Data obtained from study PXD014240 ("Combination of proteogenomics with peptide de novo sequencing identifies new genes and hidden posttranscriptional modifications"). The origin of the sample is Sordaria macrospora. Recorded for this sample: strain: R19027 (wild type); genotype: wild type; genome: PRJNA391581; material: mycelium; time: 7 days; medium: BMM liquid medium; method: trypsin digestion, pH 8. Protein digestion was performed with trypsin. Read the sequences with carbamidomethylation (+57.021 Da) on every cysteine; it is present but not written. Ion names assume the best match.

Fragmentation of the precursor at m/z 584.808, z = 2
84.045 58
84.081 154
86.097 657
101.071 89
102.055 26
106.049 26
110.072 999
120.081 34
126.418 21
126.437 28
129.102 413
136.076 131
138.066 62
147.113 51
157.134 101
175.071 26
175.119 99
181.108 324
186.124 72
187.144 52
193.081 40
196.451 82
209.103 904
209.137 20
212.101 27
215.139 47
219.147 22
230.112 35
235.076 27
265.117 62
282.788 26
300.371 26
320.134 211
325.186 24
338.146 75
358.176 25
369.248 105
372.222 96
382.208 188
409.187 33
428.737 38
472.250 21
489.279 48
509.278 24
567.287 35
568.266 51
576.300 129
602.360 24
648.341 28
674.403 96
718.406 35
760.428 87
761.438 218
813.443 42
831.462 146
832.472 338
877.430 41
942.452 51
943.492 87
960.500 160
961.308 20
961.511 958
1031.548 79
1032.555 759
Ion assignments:
175.119	y1
489.279	y4
602.360	y5
760.428	y7
831.462	y8
960.500	y9
1031.548	y10
209.103	b2
338.146	b3
409.187	b4
472.250	y4-NH3
943.492	y9-NH3
320.134	b3-H2O
181.108	a2
576.300	precursor-NH3 2+
212.101	ASA-H2O internal
230.112	ASA internal
84.045	imm E-H2O
86.097	imm L/I
102.055	imm E
110.072	imm H
Possible peptides:
- HAEASALLSNR, probability 99%
Chemical formula: C48H81N17O17 | Bonds covered: 7 of 10 | Order not fixed by the main ion series: S5-A6, L8-N10